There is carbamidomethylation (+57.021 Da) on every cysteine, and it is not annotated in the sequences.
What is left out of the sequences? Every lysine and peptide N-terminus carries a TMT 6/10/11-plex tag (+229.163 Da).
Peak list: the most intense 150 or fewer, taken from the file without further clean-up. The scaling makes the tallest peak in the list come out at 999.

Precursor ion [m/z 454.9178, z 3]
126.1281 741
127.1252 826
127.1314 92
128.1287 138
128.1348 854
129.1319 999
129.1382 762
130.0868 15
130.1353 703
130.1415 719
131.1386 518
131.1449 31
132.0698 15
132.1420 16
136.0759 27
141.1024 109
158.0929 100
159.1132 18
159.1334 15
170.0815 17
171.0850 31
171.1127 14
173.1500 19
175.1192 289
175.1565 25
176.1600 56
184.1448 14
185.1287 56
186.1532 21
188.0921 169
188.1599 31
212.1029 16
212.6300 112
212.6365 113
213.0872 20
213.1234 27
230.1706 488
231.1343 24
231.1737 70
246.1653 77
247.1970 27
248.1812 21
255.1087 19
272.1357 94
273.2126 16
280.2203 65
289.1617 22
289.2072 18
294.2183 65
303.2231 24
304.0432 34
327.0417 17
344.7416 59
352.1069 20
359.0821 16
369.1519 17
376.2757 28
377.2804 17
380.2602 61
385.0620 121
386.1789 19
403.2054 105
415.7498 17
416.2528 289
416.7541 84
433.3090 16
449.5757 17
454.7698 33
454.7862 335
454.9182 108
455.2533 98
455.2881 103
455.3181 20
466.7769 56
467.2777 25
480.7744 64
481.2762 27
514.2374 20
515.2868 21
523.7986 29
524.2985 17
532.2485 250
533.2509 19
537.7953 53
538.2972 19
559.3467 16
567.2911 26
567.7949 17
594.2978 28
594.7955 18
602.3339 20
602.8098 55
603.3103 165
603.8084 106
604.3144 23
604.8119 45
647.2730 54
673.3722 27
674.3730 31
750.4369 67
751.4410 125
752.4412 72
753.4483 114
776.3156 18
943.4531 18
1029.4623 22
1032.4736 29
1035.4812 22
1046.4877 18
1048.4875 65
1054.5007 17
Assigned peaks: 175.1192 [y1 +R], 289.1617 [y2 +N], 403.2054 [y3 +N], 532.2485 [y4 +E], 647.2730 [y5 +D], 776.3156 [y6 +E], 294.2183 [b1++ +K], 416.2528 [b3++ +ED], 480.7744 [b4++ +E], 537.7953 [b5++ +N], 158.0929 [y1-NH3], 272.1357 [y2-NH3], 386.1789 [y3-NH3], 514.2374 [y4-H2O], 454.9182 [p+++], 230.1706 [whole tag], 126.1281 [tag reporter], 127.1252 [tag reporter], 127.1314 [tag reporter], 128.1287 [tag reporter], 128.1348 [tag reporter], 129.1319 [tag reporter], 129.1382 [tag reporter], 130.1353 [tag reporter], 130.1415 [tag reporter], 131.1386 [tag reporter], 131.1449 [tag reporter], 132.1420 [tag reporter 13C], 231.1737 [whole tag 13C], 416.7541 [b3++ 13C], 455.2533 [p+++ 13C], 481.2762 [b4++ 13C], 533.2509 [y4 13C], 538.2972 [b5++ 13C]
Best candidate: KEDENNR
Confidence: 99%
Other contenders: none
Theoretical neutral mass: 1361.7305 Da
Explained intensity: 72%
Cleavages seen: 6 of 6
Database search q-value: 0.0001
Species: Mus musculus
Order not shown by the fragments: none

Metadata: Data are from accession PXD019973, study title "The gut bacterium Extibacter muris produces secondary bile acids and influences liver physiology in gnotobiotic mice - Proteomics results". Species of origin: Mus musculus. The peptides result from digestion with trypsin. Mass spectrometer: Q Exactive HF.